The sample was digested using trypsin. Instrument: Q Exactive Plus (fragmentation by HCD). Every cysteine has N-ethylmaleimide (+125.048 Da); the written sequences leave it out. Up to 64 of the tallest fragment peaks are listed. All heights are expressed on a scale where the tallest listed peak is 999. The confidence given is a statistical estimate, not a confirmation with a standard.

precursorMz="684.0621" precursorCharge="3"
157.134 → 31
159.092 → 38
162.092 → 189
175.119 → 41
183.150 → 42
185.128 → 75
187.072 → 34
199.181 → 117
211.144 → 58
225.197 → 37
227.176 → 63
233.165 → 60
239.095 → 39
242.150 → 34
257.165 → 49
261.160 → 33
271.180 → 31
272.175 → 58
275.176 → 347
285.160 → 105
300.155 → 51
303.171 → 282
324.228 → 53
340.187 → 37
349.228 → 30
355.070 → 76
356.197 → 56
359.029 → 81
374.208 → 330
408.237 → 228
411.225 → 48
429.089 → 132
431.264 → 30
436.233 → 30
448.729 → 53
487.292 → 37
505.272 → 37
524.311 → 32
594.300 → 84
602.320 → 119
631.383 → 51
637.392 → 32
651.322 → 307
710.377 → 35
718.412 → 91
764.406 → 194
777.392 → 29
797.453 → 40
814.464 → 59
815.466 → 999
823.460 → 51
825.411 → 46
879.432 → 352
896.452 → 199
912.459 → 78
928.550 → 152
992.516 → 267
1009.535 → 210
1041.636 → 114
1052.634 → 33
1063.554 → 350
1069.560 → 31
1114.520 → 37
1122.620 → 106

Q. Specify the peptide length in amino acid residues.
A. Its length is 18 residues.

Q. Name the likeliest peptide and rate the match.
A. WLGEPIEAIIIPSSLFVR(+10)
Reliability: confident

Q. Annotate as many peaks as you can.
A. 815.466 y7, 408.237 y7 2+, 1009.535 b9, 896.452 b8, 928.550 y8, 1041.636 y9, 1122.620 b10, 718.412 y6, 185.128 y1, 272.175 a2, 324.228 internal IIP, 631.383 y5, 300.155 internal LGE, 411.225 internal PIEA, 825.411 b7, 797.453 y7-H2O, 159.092 imm W, 340.187 internal EPI, 637.392 internal PIEAII, 524.311 internal PIEAI, 431.264 y3

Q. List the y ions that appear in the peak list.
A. y1, y3, y5, y6, y7, y8 and y9.

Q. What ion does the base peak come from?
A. At m/z 815.466: y7, corresponding to the last 7 residues (PSSLFVR), charge 1+.